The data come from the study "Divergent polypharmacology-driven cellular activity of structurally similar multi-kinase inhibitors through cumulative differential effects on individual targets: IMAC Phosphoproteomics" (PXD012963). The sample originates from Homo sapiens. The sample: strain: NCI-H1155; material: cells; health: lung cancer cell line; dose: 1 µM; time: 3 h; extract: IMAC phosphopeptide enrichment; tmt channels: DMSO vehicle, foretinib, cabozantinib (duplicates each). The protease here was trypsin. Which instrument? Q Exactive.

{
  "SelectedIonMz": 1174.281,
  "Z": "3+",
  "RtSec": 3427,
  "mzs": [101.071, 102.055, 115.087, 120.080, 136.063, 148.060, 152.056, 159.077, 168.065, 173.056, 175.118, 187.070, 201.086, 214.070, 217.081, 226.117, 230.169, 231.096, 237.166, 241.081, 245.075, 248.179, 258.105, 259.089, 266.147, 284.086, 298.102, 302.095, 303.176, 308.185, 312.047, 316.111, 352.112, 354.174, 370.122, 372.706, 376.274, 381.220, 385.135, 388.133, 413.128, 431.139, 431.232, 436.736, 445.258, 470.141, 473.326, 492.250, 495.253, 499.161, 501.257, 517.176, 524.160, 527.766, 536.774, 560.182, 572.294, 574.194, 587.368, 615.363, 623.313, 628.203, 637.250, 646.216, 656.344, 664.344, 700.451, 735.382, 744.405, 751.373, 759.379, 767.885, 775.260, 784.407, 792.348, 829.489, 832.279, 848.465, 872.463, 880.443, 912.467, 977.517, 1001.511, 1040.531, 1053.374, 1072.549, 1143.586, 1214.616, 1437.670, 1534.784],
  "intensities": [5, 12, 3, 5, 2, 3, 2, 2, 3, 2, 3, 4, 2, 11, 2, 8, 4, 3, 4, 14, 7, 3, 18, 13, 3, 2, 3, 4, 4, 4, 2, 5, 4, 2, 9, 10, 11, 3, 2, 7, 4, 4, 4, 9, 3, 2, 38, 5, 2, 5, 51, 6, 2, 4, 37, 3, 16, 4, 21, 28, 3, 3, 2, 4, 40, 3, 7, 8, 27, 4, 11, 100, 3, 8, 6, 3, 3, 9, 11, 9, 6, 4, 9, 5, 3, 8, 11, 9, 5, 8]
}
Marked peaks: y1+ +K(+229.16) = 376.274, y2+ +P = 473.326, y2++ = 237.166, b4+ = 759.379, b6+ +EL = 1001.511, b6++ = 501.257, b7+ +A = 1072.549, b7++ = 536.774, b8+ +A = 1143.586, b8++ = 572.294, b6-H2O++ = 492.250, b7-H2O++ = 527.766, GAP internal = 226.117, immonium E = 102.055, immonium F = 120.080, whole tag = 230.169
Peptide: (+229.16)-EDERELAAEMAAAFLNENLPESIFGAPK(+229.16) [0.20]; else (+229.16)-M(+15.99)LNMIRQISRPSAAGINLMIGSTRYGDGPR [0.10]
The fragments do not clearly separate these candidates.
Observed mass: 3519.821 Da